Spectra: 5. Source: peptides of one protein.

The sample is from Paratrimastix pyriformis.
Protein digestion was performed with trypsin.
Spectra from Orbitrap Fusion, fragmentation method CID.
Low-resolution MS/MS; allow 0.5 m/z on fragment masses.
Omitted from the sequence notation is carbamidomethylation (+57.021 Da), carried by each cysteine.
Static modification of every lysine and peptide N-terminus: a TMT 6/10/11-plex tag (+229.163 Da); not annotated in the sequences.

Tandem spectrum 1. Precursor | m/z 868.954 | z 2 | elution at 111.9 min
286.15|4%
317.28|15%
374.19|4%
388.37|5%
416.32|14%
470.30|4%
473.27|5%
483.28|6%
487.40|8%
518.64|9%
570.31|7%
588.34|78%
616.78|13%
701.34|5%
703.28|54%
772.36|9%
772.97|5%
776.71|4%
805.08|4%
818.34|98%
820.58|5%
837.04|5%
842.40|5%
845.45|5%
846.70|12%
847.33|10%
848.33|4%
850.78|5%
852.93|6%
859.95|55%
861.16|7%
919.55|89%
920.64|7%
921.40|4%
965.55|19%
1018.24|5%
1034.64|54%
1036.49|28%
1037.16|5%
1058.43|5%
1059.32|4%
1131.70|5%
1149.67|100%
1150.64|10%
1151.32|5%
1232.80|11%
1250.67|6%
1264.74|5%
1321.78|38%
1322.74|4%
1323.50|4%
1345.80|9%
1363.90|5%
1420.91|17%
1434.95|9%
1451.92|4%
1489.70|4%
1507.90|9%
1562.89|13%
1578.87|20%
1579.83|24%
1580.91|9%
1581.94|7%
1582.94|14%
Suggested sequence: SVGDDDFALTLAQR
Confidence: confident, 99%
Marked peaks:
* 286.15 = y2-NH3
* 317.28 = b1
* 374.19 = y3
* 388.37 = a2
* 416.32 = b2
* 470.30 = y4-NH3
* 473.27 = b3
* 487.40 = y4
* 588.34 = y5 or b4
* 701.34 = y6
* 703.28 = b5
* 772.36 = y7
* 818.34 = b6
* 859.95 = prec-H2O++
* 919.55 = y8
* 920.64 = y8 iso1
* 965.55 = b7
* 1034.64 = y9
* 1036.49 = b8
* 1149.67 = y10
* 1150.64 = y10 iso1
* 1232.80 = b10-H2O
* 1250.67 = b10
* 1264.74 = y11
* 1321.78 = y12
* 1322.74 = y12 iso1
* 1345.80 = b11-H2O
* 1363.90 = b11
* 1420.91 = y13
* 1434.95 = b12
* 1562.89 = b13

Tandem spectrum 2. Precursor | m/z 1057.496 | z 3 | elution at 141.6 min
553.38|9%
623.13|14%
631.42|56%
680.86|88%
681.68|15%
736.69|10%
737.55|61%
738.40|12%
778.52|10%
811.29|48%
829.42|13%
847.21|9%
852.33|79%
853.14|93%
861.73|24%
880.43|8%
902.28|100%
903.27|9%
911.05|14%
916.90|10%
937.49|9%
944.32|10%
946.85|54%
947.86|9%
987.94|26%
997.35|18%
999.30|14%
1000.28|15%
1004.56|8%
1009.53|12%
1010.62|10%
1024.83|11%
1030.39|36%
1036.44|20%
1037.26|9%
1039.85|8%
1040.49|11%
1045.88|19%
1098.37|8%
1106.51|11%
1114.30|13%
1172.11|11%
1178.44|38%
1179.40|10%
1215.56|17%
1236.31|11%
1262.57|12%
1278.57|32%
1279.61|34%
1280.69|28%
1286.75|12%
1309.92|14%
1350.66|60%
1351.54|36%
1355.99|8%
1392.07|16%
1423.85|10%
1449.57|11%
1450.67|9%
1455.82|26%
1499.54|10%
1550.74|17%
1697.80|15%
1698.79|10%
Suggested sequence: LFEFNEHDVLFTVATDSM(ox)EM(ox)YQSR
Confidence: confident, 99%
Marked peaks:
* 553.38 = y4
* 631.42 = b8++
* 680.86 = b9++
* 737.55 = b10++
* 811.29 = b11++
* 829.42 = y6
* 861.73 = b12++
* 880.43 = b5
* 902.28 = b13-H2O++
* 911.05 = b13++
* 946.85 = b14++
* 997.35 = b15++
* 1009.53 = b6
* 1010.62 = b6 iso1
* 1098.37 = b17++
* 1178.44 = y9
* 1179.40 = y9 iso1
* 1236.31 = b19++
* 1262.57 = y10-NH3
* 1279.61 = y10
* 1280.69 = y10 iso1
* 1309.92 = b20++
* 1350.66 = y11
* 1351.54 = y11 iso1
* 1449.57 = y12
* 1450.67 = y12 iso1
* 1550.74 = y13
* 1697.80 = y14
* 1698.79 = y14 iso1

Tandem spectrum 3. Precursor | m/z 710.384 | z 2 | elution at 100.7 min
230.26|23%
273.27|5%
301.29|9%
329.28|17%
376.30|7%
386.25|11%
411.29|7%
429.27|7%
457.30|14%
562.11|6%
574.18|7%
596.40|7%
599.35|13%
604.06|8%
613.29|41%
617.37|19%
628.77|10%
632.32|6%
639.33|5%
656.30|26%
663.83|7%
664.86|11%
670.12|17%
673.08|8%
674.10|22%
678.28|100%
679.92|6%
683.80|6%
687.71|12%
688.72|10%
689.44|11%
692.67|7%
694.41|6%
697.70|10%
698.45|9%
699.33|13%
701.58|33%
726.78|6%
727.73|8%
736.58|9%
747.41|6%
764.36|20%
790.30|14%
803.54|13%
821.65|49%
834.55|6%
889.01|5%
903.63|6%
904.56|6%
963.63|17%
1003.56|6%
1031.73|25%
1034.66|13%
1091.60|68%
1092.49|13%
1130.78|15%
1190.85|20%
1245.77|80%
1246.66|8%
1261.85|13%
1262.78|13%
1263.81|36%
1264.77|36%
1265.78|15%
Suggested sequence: VGACFGPLVDR
Confidence: confident, 99%
Marked peaks:
* 273.27 = y2-NH3
* 301.29 = a1
* 329.28 = b1
* 386.25 = b2
* 429.27 = a3
* 457.30 = b3
* 599.35 = y5 or b4-H2O
* 617.37 = b4
* 639.33 = y6-NH3
* 656.30 = y6
* 701.58 = prec-H2O++
* 747.41 = b5-NH3
* 764.36 = b5
* 803.54 = y7
* 821.65 = b6
* 963.63 = y8
* 1003.56 = a8
* 1031.73 = b8
* 1034.66 = y9
* 1091.60 = y10
* 1092.49 = y10 iso1
* 1130.78 = b9
* 1245.77 = b10
* 1246.66 = b10 iso1

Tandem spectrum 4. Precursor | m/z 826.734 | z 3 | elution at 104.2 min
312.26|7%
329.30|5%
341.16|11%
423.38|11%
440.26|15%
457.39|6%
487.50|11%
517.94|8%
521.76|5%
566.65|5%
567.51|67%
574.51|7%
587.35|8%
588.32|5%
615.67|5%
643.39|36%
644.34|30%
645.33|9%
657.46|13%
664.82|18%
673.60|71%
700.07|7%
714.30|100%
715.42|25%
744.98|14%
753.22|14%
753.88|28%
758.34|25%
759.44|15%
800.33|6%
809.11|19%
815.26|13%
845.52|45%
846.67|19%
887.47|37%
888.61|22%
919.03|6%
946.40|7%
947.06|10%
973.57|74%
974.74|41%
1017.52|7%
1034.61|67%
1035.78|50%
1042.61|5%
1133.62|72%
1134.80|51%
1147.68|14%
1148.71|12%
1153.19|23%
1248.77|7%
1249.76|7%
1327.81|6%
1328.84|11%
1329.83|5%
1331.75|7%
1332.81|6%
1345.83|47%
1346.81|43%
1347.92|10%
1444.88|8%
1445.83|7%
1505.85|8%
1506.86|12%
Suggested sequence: VGAGEAMQCPTLFENGFGAHR
Confidence: confident, 99%
Marked peaks:
* 312.26 = y2
* 329.30 = b1
* 423.38 = b7++ or y4-NH3
* 440.26 = y4
* 457.39 = b3
* 487.50 = b8++
* 517.94 = y9++
* 567.51 = b9++
* 574.51 = y10++
* 587.35 = y5
* 643.39 = b5
* 644.34 = y6
* 645.33 = y6 iso1
* 657.46 = b11-H2O++
* 673.60 = y12++
* 714.30 = b6 or b12-H2O++
* 753.22 = y13++
* 758.34 = y7
* 759.44 = y7 iso1
* 845.52 = b7
* 846.67 = b7 iso1
* 887.47 = y8
* 888.61 = y8 iso1
* 946.40 = b16++
* 973.57 = b8
* 974.74 = b8 iso1
* 1017.52 = y9-NH3
* 1034.61 = y9
* 1035.78 = y9 iso1
* 1133.62 = b9
* 1134.80 = b9 iso1
* 1147.68 = y10
* 1148.71 = y10 iso1
* 1248.77 = y11
* 1327.81 = y12-H2O
* 1331.75 = b11
* 1332.81 = b11 iso1
* 1345.83 = y12
* 1346.81 = y12 iso1
* 1444.88 = b12
* 1445.83 = b12 iso1
* 1505.85 = y13

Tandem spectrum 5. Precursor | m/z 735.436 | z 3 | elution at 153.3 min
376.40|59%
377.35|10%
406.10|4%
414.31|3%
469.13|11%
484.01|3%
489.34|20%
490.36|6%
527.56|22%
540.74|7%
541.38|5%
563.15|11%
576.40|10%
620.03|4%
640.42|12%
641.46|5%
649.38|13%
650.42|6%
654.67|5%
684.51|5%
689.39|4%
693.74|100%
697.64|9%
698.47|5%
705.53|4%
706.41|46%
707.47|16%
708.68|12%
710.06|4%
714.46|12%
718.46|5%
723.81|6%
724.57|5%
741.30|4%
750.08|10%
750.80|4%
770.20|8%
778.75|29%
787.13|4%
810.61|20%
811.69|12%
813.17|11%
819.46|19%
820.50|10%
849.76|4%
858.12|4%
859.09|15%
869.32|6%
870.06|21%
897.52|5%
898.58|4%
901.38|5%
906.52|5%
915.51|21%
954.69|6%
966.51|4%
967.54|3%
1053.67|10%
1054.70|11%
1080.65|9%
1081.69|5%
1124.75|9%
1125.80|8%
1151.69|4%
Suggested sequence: LALLGISGVANM(ox)LGCIK
Confidence: confident, 99%
Marked peaks:
* 376.40 = y1
* 377.35 = y1 iso1
* 414.31 = b2
* 489.34 = y2
* 490.36 = y2 iso1
* 527.56 = b9++
* 540.74 = y7++
* 563.15 = b10++
* 576.40 = y8++
* 620.03 = b11++
* 640.42 = b4
* 641.46 = b4 iso1
* 649.38 = y3
* 650.42 = y3 iso1
* 693.74 = b12++
* 706.41 = y4
* 707.47 = y4 iso1
* 750.08 = b13++
* 778.75 = b14++
* 810.61 = b6
* 811.69 = b6 iso1
* 819.46 = y5
* 820.50 = y5 iso1
* 897.52 = b7
* 915.51 = b16++
* 954.69 = b8
* 966.51 = y6
* 1053.67 = b9
* 1080.65 = y7
* 1081.69 = y7 iso1
* 1124.75 = b10
* 1125.80 = b10 iso1
* 1151.69 = y8

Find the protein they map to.
Trehalase (PAPYR_6111, A0ABQ8UFV5).

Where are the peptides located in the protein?
SVGDDDFALTLAQR (491-504), VGACFGPLVDR (682-692), VGAGEAMQCPTLFENGFGAHR (844-864), LALLGISGVANMLGCIK (922-938), LFEFNEHDVLFTVATDSMEMYQSR (942-965).

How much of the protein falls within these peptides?
Residues covered: 87; residues in the protein: 1071; coverage: 8%.